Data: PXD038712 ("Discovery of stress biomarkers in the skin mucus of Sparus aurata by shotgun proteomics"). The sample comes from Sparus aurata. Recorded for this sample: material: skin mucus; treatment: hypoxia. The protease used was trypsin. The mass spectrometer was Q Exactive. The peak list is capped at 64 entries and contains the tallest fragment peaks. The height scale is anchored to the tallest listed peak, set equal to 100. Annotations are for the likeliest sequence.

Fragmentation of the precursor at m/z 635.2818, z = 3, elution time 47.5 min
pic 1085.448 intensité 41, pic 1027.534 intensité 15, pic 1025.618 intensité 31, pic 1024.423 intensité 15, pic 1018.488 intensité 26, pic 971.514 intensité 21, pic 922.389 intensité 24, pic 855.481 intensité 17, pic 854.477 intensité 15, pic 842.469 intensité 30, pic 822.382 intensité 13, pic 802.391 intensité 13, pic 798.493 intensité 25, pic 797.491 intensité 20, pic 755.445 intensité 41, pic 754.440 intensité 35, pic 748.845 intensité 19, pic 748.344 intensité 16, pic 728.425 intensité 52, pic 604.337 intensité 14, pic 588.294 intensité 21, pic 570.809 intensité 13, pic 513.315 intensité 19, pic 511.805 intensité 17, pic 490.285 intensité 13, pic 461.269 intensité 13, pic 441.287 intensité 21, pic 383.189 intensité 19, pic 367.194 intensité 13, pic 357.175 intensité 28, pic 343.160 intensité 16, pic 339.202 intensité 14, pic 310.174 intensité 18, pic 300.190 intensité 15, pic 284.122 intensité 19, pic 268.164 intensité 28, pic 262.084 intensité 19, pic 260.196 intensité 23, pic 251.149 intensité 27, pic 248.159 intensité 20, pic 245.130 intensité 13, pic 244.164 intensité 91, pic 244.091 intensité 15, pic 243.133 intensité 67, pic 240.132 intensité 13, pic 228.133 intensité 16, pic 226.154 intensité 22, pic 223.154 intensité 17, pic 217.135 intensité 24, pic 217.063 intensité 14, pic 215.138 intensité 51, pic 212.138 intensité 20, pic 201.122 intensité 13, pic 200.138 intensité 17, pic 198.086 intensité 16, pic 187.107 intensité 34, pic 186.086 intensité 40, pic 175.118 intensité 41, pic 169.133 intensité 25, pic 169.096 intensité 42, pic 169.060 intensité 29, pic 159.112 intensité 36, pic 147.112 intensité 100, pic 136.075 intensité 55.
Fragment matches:
  147.11 y1+
  260.20 y2+
  490.29 y4+
  748.34 y13++
  262.08 b2+
  198.09 b2-CH4SO+
  136.08 Imm-Y
  748.85 y13++ M+1
Matches:
1) M[Oxidation]NFSHGSHEYHAETIK, 0.90
Elemental formula: C82H118N24O27S; Precursor mass error: -4.4 ppm; Share of listed intensity explained: 16%; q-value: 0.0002; From protein: Pyruvate kinase (PKM, A0A671VPU6); Taxon: Sparus aurata; Order not fixed by the main ion series: M1-N2, S4-A12, E13-T14